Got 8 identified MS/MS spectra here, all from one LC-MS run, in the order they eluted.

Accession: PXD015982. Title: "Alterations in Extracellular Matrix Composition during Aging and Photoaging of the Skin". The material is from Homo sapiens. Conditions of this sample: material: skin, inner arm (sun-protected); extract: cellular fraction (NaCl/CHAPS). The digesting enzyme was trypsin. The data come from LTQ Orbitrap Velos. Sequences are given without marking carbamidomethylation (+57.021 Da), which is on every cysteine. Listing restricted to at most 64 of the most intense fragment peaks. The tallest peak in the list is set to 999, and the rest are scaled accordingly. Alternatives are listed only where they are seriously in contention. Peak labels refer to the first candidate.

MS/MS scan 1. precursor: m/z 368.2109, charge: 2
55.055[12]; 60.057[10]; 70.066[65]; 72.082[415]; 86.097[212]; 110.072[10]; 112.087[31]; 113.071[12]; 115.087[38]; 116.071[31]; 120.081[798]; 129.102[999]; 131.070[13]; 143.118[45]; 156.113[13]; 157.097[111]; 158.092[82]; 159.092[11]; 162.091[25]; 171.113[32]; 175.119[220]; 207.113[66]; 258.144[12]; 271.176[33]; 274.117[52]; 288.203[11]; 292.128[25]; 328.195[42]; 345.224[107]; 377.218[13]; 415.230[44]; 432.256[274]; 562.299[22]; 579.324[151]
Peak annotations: y1 +R 175.119, y2 +L 288.203, y3 +G 345.224, y4 +S 432.256, y5 +F 579.324, b2 +GV 157.097, y1-NH3 158.092, y2-NH3 271.176, y3-NH3 328.195, y4-NH3 415.230, y5-NH3 562.299, a2 129.102, int. GL-CO 143.118, int. GL 171.113, int. SGL 258.144, int. FSG-H2O 274.117, int. FSG 292.128, imm V 72.082, imm L/I 86.097, imm R-NH3 112.087, imm F 120.081
Interpretation: GVFSGLR (near certain)

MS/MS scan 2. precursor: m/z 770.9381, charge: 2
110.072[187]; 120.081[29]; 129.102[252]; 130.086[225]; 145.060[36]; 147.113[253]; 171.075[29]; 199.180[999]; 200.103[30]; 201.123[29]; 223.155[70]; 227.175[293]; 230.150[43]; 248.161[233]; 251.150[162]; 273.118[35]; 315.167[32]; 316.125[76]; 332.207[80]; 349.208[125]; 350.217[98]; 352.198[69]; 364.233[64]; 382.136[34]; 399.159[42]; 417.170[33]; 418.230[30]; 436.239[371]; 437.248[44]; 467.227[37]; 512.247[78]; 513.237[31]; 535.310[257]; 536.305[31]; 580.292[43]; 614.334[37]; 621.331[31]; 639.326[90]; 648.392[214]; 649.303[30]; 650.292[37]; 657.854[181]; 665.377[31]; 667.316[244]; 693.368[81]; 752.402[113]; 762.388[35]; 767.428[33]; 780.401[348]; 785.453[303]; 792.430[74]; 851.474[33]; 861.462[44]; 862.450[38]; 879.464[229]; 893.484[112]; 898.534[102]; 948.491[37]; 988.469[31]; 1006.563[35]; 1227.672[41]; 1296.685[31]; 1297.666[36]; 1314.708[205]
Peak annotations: y1 +K 147.113, y2 +T 248.161, y3 +T 349.208, y4 +S 436.239, y5 +V 535.310, y6 +L 648.392, y7 +H 785.453, y8 +L 898.534, y12 1227.672, y12^2 614.334, y13 +S 1314.708, y13^2 657.854, b2 +LL 227.175, b9 893.484, b10 +L 1006.563, y1-H2O 129.102, y1-NH3 130.086, y2-H2O 230.150, y4-H2O 418.230, y13-H2O 1296.685, y13-NH3 1297.666, a2 199.180, int. SG 145.060, int. LS 201.123, int. LH-CO 223.155, int. LH 251.150, int. GNT 273.118, int. LSGG 315.167, int. SGGN 316.125, int. HLV 350.217, int. TLH 352.198, int. LHL 364.233, int. HLVS 437.248, imm H 110.072
Interpretation: LLSGGNTLHLVSTTK (near certain)

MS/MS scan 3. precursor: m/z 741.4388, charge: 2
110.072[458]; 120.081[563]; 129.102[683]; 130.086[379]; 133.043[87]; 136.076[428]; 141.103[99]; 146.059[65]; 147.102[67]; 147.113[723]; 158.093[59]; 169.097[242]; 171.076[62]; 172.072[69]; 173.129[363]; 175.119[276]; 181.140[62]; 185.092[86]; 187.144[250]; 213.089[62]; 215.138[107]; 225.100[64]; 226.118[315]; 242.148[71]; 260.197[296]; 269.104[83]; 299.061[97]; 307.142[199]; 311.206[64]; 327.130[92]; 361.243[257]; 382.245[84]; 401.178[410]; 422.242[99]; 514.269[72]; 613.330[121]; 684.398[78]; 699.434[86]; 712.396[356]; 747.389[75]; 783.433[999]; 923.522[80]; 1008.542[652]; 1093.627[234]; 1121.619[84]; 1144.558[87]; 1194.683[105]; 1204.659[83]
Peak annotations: y1 +K 147.113, y2 +L 260.197, y3 +T 361.243, y7 699.434, b3 +RED 401.178, b4 +L 514.269, b5 +V 613.330, b6 +V 712.396, b7 +A 783.433, b10 +PAG 1008.542, b11 +I 1121.619, y1-H2O 129.102, y1-NH3 130.086, b12-H2O 1204.659, a6 684.398, a11 1093.627, int. AP-CO 141.103, int. AP 169.097, int. IT-CO 187.144, int. IT 215.138, int. PAG 226.118, int. AGI 242.148
Interpretation: REDLVVAPAGITLK (near certain)

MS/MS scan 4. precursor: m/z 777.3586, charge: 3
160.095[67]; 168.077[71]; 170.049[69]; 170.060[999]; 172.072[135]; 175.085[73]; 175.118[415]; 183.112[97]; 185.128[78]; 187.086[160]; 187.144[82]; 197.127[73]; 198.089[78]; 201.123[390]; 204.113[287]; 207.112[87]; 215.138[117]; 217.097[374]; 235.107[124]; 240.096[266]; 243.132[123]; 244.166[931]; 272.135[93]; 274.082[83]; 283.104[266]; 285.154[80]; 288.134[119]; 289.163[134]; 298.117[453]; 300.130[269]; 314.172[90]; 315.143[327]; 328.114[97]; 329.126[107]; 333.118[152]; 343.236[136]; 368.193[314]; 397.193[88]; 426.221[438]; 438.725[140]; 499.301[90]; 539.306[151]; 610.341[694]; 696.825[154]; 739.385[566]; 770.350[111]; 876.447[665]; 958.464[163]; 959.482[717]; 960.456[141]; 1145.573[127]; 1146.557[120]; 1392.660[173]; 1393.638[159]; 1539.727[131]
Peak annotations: y1 +R 175.118, y2 +N 289.163, y3 +H 426.221, y4 +L 539.306, y5 +A 610.341, y6 +E 739.385, y7 +H 876.447, y7^2 438.725, b2 +WQ 315.143, y2-NH3 272.135, y8-CH4SO 959.482, b2-NH3 298.117, int. GNI 285.154, int. QGN 300.130, int. EAL 314.172
Interpretation: WQQGNIFSCSVM[Oxidation]HEALHNR (very likely)

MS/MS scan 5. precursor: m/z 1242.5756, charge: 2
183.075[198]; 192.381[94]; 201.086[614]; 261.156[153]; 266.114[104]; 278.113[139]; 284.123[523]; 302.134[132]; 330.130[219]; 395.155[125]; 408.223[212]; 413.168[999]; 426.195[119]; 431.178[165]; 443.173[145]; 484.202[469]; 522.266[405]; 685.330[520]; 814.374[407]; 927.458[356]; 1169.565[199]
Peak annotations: y2 +NK 261.156, y3 +F 408.223, y4 +N 522.266, y5 +Y 685.330, y6 +E 814.374, y7 +L 927.458, b2 +[Acetyl]-SA 201.086, b3 +E 330.130, b4 +T 431.178, b2-H2O 183.075, b4-H2O 413.168, b5-H2O 484.202, a3 302.134, int. YN 278.113
Interpretation: [Acetyl]-SAETASGPTEDQVEILEYNFNK (very likely)

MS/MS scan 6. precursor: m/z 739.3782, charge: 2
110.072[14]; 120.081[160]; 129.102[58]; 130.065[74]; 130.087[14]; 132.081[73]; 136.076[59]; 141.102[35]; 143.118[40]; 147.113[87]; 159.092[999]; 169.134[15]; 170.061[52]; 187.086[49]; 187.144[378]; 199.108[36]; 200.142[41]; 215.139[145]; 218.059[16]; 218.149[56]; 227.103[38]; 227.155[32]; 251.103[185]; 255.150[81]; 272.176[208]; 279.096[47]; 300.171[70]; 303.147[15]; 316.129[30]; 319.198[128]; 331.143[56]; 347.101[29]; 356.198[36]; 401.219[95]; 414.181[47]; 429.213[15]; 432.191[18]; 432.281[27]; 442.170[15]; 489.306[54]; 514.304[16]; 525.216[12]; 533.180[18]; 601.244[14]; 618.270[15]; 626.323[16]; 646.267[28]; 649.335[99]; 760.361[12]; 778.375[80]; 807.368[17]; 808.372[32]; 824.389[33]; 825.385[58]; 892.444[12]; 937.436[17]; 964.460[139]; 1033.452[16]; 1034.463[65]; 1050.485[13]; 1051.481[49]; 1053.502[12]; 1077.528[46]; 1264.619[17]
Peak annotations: y1 +K 147.113, y2 +A 218.149, y3 +T 319.198, y4 +I 432.281, y5 +G 489.306, y6 +C 649.335, y7 +E 778.375, y8 +W 964.460, y9 +I 1077.528, b2 +TL 215.139, b3 +W 401.219, b4 +I 514.304, y1-H2O 129.102, y1-NH3 130.087, y7-H2O 760.361, a2 187.144, int. CG 218.059, int. LW-CO 272.176, int. LW 300.171, int. WE 316.129, int. CGI 331.143, int. ECG 347.101, int. IWE 429.213, int. CGIT 432.191, int. WECG 533.180, imm W 159.092
Interpretation: TLWIWECGITAK (near certain)

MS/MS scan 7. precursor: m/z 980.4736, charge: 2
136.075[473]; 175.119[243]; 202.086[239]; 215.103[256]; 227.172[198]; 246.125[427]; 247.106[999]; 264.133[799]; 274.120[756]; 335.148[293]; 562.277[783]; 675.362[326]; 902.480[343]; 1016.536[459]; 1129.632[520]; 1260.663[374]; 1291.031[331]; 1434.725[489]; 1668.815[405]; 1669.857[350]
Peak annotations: y1 +R 175.119, y2 +C 335.148, y4 +NL 562.277, y5 +I 675.362, y7 +NI 902.480, y8 +N 1016.536, y9 +L 1129.632, y10 +M 1260.663, y12 +SS 1434.725, y14 +FS 1668.815, b2-H2O 274.120, a2 264.133, imm Y 136.075
Interpretation: QYFSSSMLNNIINLCR (near certain)

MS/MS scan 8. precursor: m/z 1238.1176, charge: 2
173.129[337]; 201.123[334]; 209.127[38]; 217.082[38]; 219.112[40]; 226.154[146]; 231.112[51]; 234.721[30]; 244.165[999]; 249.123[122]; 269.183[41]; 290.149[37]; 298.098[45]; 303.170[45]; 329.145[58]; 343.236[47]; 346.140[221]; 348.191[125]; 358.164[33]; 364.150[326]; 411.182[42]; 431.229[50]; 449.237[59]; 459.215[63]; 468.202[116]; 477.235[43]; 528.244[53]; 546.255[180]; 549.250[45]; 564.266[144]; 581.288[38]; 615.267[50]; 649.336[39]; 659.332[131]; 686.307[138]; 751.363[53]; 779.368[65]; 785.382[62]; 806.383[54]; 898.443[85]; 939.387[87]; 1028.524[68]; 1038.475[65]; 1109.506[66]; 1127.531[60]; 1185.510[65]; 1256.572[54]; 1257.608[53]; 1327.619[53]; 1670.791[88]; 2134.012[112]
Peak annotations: y2 +PK 244.165, y3 +V 343.236, y9 1028.524, b2 +SL 201.123, b3 +F 348.191, b4 +T 449.237, b5 +D 564.266, b7 +LE 806.383, y2-H2O 226.154, b4-H2O 431.229, b5-H2O 546.255, b6-H2O 659.332, a2 173.129, int. TD 217.082, int. AF 219.112, int. FT-H2O 231.112, int. FT 249.123, int. AFA 290.149, int. HC 298.098, int. NDV 329.145, int. FTD-H2O 346.140, int. FTD 364.150, int. LHC 411.182, int. HCVA 468.202, int. LFTD 477.235
Interpretation: SLFTDLEAENDVLHCVAFAVPK (very likely)